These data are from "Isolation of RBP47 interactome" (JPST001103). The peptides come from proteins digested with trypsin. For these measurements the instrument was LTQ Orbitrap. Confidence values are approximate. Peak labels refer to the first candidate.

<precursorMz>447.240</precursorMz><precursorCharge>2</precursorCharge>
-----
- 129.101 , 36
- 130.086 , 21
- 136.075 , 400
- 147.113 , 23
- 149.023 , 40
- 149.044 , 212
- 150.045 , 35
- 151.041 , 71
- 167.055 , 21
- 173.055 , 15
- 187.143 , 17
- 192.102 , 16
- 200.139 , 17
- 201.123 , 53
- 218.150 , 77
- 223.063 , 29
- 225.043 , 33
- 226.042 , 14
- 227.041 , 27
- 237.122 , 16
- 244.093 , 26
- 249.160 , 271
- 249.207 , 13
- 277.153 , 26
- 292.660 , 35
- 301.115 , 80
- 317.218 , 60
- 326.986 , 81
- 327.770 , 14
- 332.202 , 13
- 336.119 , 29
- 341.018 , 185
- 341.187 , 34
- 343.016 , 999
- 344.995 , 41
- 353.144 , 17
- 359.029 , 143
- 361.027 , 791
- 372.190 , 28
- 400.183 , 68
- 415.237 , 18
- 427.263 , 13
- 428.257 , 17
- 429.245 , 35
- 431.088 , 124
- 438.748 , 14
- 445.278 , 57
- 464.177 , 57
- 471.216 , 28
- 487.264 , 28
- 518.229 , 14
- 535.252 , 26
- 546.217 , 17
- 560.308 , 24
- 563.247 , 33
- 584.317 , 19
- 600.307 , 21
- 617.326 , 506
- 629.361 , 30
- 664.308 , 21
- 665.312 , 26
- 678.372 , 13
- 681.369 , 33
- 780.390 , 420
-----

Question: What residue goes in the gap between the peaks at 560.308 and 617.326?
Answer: Spacing 57.018 -> glycine (G), residue mass 57.021.

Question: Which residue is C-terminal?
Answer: Lysine, i.e. K.

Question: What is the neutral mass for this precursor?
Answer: Result 892.465 Da; calc: (m/z − 1.00728) × 2.

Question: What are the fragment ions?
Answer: 147.113 y1 +K, 218.150 y2 +A, 317.218 y3 +V, 445.278 y4 +Q, 560.308 y5 +D, 617.326 y6 +G, 780.390 y7 +Y, 277.153 b2 +IY, 129.101 y1-H2O, 130.086 y1-NH3, 200.139 y2-H2O, 201.123 y2-NH3, 249.160 a2, 301.115 int. GDQ, 336.119 int. YGD, 400.183 int. GDQV, 464.177 int. YGDQ, 136.075 immonium Y

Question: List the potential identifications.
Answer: IYGDQVAK
Probability correct: 99%
Lower-ranked matches: none

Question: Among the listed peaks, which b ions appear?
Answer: b2.